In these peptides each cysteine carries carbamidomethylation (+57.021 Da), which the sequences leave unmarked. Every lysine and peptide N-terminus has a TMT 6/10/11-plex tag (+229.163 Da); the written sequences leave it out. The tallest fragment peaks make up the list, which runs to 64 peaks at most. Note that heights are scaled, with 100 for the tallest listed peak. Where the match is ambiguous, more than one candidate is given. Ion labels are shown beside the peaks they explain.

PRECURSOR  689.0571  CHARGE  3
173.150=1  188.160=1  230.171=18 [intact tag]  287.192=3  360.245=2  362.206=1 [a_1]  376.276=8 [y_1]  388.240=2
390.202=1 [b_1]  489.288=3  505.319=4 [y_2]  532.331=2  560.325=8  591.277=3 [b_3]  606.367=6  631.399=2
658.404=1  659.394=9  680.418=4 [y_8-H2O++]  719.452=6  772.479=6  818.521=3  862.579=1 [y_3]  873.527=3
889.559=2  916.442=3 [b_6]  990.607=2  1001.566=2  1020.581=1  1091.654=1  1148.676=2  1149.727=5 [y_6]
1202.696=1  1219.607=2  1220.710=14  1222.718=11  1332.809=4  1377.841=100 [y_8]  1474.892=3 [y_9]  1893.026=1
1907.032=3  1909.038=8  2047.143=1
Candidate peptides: {"CSNPLDTSVKEK": "almost certain"}
Mods: only the fixed ones | Elemental formula: C80[13C]12H156N19[15N]3O28S | Precursor mass error: +0.0 ppm | Matched intensity: 57% | Order not fixed by the main ion series: S2-N3, L5-D6, T7-V9

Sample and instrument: The sample material stems from Homo sapiens. Sample details: strain: iPSC line with NKX2-1 GFP and SFTPC tdTomato reporters; material: iPSC-derived alveolar epithelial type 2 cells; genotype: doxycycline-inducible KRAS G12D in AAVS1; extract: whole proteome; tmt mix: doxycycline vs vehicle. Enzyme: trypsin. The instrument in this experiment was Q Exactive HF-X. Multiply charged fragments may be listed at their singly charged m/z, since the data were charge-deconvoluted.